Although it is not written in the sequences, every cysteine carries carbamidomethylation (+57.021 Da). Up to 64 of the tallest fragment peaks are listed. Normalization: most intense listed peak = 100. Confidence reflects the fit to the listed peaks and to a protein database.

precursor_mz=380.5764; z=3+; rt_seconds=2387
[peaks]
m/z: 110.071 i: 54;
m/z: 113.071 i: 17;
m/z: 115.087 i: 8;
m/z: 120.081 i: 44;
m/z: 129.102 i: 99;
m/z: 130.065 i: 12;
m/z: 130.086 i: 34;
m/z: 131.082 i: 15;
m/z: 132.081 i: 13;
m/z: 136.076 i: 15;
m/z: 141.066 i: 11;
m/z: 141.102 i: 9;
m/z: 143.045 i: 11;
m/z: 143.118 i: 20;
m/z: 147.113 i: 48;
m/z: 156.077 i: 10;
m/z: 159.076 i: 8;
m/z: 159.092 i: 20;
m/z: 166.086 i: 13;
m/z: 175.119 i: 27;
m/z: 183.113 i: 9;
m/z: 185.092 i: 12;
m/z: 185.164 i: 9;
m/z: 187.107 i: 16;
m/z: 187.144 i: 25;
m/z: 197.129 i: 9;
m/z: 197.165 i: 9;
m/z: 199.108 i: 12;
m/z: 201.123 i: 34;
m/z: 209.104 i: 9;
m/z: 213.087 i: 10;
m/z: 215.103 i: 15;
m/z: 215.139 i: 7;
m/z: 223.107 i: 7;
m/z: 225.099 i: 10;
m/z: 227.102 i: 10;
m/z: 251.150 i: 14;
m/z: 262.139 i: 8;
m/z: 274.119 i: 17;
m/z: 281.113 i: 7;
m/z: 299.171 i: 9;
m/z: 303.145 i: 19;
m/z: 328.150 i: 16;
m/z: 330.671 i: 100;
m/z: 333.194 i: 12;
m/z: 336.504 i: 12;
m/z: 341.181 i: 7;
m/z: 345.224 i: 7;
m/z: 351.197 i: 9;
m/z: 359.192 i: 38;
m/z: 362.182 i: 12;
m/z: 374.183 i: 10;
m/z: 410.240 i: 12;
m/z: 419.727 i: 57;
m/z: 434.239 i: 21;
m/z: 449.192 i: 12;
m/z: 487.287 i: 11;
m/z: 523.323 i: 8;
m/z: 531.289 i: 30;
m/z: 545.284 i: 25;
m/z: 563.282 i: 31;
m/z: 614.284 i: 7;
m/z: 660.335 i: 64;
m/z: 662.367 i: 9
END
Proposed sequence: KIANLLKPDK (90%)
Modifications: none
Molecular formula: C52H94N14O14
Precursor error: -0.0 ppm
Matched intensity: 21%
Backbone bonds with an ion: 4 of 9
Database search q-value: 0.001
Observed mass: 1138.707 Da
Residues whose order the peaks leave open: K1-L6
Marked peaks:
- 129.102: y1-18
- 130.086: y1-17
- 147.113: y1
- 262.139: y2
- 341.181: y3-18
- 359.192: y3
- 410.240: b4-17
- 487.287: y4
- 523.323: b5-17

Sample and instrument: Sample: Bos taurus. The digesting enzyme was trypsin. Fragmentation was carried out by HCD, with Orbitrap Exploris 480 as the instrument.